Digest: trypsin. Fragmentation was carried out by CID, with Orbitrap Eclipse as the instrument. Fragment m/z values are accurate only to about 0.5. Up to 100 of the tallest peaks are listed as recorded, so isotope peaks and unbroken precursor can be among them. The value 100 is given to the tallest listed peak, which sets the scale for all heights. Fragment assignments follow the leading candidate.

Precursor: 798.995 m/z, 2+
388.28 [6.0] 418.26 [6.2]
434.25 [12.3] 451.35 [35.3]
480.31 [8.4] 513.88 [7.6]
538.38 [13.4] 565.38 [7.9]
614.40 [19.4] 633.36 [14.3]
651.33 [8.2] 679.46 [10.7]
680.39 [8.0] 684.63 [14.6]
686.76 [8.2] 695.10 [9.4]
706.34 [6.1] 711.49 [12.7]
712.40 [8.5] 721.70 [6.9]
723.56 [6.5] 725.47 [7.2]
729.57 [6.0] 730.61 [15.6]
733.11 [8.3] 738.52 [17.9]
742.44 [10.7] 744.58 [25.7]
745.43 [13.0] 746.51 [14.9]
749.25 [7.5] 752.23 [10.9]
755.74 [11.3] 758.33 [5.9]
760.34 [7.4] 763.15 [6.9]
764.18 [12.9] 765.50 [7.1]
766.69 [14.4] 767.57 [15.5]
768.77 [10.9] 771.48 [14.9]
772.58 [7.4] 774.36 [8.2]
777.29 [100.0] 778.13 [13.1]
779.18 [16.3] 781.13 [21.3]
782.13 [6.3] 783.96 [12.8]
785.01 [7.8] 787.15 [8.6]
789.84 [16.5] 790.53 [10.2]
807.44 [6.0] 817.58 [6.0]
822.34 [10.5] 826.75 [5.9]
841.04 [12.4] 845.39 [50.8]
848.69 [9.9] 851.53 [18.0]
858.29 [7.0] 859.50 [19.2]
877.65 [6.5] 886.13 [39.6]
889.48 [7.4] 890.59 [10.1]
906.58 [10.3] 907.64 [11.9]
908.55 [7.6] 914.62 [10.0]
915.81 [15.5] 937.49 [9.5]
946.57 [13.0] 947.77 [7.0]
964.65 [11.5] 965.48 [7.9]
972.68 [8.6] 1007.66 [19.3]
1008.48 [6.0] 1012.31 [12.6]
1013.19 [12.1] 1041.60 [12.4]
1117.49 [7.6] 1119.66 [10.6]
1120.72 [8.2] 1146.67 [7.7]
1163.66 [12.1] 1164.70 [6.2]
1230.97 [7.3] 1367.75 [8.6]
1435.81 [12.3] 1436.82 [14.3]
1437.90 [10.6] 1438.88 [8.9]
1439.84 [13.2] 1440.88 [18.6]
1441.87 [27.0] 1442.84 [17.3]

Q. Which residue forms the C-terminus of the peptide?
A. That is lysine (K).

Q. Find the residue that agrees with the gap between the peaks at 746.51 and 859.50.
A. The two peaks differ by 112.99; this matches leucine or isoleucine (L/I), residue mass 113.08.

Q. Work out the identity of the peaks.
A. y1 +K(+304.21) 451.35, y2 +S 538.38, y3 +L 651.33, y4 +S 738.52, y5 +L 851.53, y6 +L 964.65, y8 +AQ 1163.66, b1 +(+304.21)-E 434.25, b3 +AQ 633.36, b4 +L 746.51, b5 +L 859.50, b6 +S 946.57, b8 +LS 1146.67, b4-NH3 729.57, b7-H2O 1041.60, y6 iso1 965.48, y8 iso1 1164.70

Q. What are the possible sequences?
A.
1) (+304.21)-EAQLLSLSK(+304.21) (confidence 99%)

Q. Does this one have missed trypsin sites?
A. No, none.

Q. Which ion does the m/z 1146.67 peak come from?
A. Assignment for m/z 1146.67: b8, i.e. the first 8 residues (EAQLLSLS), charge 1+.

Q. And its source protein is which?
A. TATA element modulatory factor (TMF1, P82094), residues 462 to 470.

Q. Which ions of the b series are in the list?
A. b1, b3, b4, b5, b6 and b8.